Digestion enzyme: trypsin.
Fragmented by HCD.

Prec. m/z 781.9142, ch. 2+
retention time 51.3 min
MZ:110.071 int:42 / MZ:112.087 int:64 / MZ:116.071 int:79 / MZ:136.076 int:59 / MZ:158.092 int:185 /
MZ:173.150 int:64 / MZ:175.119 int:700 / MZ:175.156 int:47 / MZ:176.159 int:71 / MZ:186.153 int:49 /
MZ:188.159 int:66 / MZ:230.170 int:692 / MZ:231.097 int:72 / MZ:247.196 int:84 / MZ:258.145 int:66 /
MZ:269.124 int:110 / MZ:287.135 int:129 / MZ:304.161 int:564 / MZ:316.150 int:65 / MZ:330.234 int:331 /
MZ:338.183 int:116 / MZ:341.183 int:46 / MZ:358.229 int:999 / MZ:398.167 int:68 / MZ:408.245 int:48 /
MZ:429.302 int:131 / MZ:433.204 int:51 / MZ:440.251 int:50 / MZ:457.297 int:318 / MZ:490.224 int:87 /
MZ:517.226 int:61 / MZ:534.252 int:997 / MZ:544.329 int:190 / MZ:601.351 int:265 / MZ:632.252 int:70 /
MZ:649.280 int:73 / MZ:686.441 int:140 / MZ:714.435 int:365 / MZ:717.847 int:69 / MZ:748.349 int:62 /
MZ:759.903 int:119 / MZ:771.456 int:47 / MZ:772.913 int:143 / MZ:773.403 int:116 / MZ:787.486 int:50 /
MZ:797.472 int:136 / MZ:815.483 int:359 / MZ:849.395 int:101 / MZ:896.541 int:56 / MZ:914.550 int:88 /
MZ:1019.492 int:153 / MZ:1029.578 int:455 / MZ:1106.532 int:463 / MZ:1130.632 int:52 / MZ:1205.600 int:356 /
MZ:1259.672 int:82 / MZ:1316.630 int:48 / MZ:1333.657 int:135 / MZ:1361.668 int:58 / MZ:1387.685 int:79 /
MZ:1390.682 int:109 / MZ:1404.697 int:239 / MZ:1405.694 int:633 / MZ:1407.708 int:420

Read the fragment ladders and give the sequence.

The precursor is at m/z 781.9142, its charge is 2+, and its neutral mass is 1561.814 Da.

With water plus a proton (19.018) as the starting point, the y ladder from the C-terminus reads:
y1 175.119: +156.101 = R
y2 304.161: +129.042 = E
y3 433.204: +129.043 = E
y4 534.252: +101.048 = T
y5 649.280: +115.028 = D
y6 748.349: +99.069 = V
y7 849.395: +101.046 = T
y9 1019.492: +170.097 = possibly A + V, or G + L/I
y10 1106.532: +87.040 = S
y11 1205.600: +99.068 = V
The last y ion falls 357.22 short of MH+, which corresponds to Q with the terminal +229.16

b ladder as read from the N-terminus, with a proton (1.007) as the base:
b1 358.229: +357.222 = Q with the terminal +229.16
b2 457.297: +99.068 = V
b3 544.329: +87.032 = S
b4 601.351: +57.022 = G
b5 714.435: +113.084 = L/I
b6 815.483: +101.048 = T
b7 914.550: +99.067 = V
b8 1029.578: +115.028 = D
b9 1130.632: +101.054 = T
b10 1259.672: +129.040 = E
Delta (MH+ - H2O - last b): 285.14 = possibly E + R, or V + W

The peptide assignment is (+229.16)-QVSGLTVDTEER, for which the calculated mass is 1561.815 Da. These steps cannot tell L from I.

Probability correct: 99%
Matched peaks:
175.119	y1
304.161	y2
433.204	y3
534.252	y4
649.280	y5
748.349	y6
849.395	y7
1019.492	y9
1106.532	y10
1205.600	y11
358.229	b1
457.297	b2
544.329	b3
601.351	b4
714.435	b5
815.483	b6
914.550	b7
1029.578	b8
1130.632	b9
1259.672	b10
158.092	y1-NH3
287.135	y2-NH3
517.226	y4-NH3
632.252	y5-NH3
797.472	b6-H2O
896.541	b7-H2O
330.234	a1
429.302	a2
686.441	a5
787.486	a6
772.913	precursor-H2O++
773.403	precursor-NH3++
231.097	internal-TE
258.145	internal-SGL
316.150	internal-TVD
112.087	R-NH3 immonium
230.170	intact tag